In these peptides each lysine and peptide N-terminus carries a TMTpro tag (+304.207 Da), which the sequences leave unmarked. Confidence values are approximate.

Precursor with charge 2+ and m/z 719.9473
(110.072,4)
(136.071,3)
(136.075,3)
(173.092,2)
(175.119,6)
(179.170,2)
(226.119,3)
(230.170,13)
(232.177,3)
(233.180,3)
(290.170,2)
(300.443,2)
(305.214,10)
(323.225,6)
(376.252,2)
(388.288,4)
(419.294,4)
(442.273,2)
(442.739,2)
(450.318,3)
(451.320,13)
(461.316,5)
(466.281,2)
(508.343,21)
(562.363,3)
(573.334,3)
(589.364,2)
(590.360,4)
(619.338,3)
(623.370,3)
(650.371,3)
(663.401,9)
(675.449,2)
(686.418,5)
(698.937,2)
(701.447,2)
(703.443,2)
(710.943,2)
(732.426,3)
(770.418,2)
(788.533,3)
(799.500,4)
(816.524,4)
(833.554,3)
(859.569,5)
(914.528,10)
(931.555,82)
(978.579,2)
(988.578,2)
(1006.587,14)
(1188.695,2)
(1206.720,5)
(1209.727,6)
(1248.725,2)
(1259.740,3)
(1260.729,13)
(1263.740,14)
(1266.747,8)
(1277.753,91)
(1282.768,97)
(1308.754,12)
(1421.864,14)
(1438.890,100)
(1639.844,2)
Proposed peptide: RELIDGK
Certainty: confident, 99%
Mods: only the fixed ones
Elemental formula: C51[13C]14H113N13[15N]4O18
Monoisotopic mass: 1437.8801 Da
Precursor mass error: -0.0 ppm
From protein: Fatty acid-binding protein, heart (FABP3, P05413)
Position in protein: 107-113
Organism: Homo sapiens
Annotated peaks:
(110.072,4) (none)
(136.071,3) (none)
(136.075,3) (none)
(173.092,2) (none)
(175.119,6) (none)
(179.170,2) (none)
(226.119,3) (none)
(230.170,13) (none)
(232.177,3) (none)
(233.180,3) (none)
(290.170,2) (none)
(300.443,2) (none)
(305.214,10) (intact tag)
(323.225,6) (none)
(376.252,2) (none)
(388.288,4) (none)
(419.294,4) (none)
(442.273,2) (none)
(442.739,2) (none)
(450.318,3) (none)
(451.320,13) (y1)
(461.316,5) (b1)
(466.281,2) (b5++)
(508.343,21) (y2)
(562.363,3) (a2)
(573.334,3) (b2-NH3)
(589.364,2) (none)
(590.360,4) (b2)
(619.338,3) (none)
(623.370,3) (y3)
(650.371,3) (none)
(663.401,9) (none)
(675.449,2) (a3)
(686.418,5) (b3-NH3)
(698.937,2) (none)
(701.447,2) (none)
(703.443,2) (b3)
(710.943,2) (precursor-H2O++)
(732.426,3) (none)
(770.418,2) (none)
(788.533,3) (a4)
(799.500,4) (b4-NH3)
(816.524,4) (b4)
(833.554,3) (none)
(859.569,5) (none)
(914.528,10) (b5-NH3)
(931.555,82) (b5)
(978.579,2) (y6)
(988.578,2) (b6)
(1006.587,14) (none)
(1188.695,2) (none)
(1206.720,5) (none)
(1209.727,6) (none)
(1248.725,2) (none)
(1259.740,3) (none)
(1260.729,13) (none)
(1263.740,14) (none)
(1266.747,8) (none)
(1277.753,91) (none)
(1282.768,97) (none)
(1308.754,12) (none)
(1421.864,14) (none)
(1438.890,100) (precursor)
(1639.844,2) (none)

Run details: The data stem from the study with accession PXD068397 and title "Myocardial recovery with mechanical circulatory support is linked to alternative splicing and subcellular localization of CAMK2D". Organism(s): Homo sapiens. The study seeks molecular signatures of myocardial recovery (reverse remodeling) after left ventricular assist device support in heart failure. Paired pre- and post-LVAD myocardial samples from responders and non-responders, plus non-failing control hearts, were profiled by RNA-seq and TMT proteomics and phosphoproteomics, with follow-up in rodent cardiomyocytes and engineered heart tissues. Enzyme used for proteolysis: trypsin. Mass spectrometer: Q Exactive HF-X. The software merged each recognised isotope cluster into one peak at charge 1.